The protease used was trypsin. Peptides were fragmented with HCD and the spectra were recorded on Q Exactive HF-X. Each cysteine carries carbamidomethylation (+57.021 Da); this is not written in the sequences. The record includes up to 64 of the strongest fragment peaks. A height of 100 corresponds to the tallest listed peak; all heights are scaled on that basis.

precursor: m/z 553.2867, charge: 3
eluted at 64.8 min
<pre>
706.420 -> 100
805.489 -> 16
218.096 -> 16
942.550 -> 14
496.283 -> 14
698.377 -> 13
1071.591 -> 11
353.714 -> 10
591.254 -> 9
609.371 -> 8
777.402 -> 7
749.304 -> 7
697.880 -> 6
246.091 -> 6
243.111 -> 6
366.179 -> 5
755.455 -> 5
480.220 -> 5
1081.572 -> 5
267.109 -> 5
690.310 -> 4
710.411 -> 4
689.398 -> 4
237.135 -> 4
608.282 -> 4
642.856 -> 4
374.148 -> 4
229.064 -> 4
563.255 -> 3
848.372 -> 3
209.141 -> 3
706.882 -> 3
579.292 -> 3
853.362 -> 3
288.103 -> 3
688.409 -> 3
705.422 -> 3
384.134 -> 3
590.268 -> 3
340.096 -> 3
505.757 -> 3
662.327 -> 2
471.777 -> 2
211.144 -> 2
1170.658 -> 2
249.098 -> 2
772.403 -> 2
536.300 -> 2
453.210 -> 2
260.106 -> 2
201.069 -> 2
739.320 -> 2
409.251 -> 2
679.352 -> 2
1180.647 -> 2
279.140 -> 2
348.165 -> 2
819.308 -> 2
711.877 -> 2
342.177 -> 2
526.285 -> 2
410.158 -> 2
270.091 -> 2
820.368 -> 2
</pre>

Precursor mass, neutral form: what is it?
By the relation M = (m/z − 1.00728) × 3, M is 1656.838 Da.

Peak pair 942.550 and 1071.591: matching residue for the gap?
The observed gap, 129.041, agrees with the residue mass of glutamate (E), 129.043.

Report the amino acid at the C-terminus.
R, that is, arginine.

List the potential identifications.
NMQNVEHVPLSLDR(+6)
Confidence in the match: confident, 99%

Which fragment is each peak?
706.420 → y6
805.489 → y7
218.096 → a2
942.550 → y8
496.283 → y4
698.377 → y12-NH3++
1071.591 → y9
353.714 → y6++
609.371 → y5
697.880 → y12-H2O++
246.091 → b2
243.111 → internal QN
366.179 → internal VEH
480.220 → internal NVEH
267.109 → internal EH
689.398 → y6-NH3
237.135 → internal HV
642.856 → y11++
374.148 → b3
229.064 → b2-NH3
209.141 → internal HV-CO
706.882 → y12++
853.362 → b7
688.409 → y6-H2O
471.777 → y8++
211.144 → internal PL
1170.658 → y10
249.098 → internal EH-H2O
772.403 → y13++
536.300 → y9++
260.106 → internal MQ
409.251 → y3
279.140 → y2-NH3
348.165 → internal VEH-H2O
342.177 → internal QNV
526.285 → internal PLSLD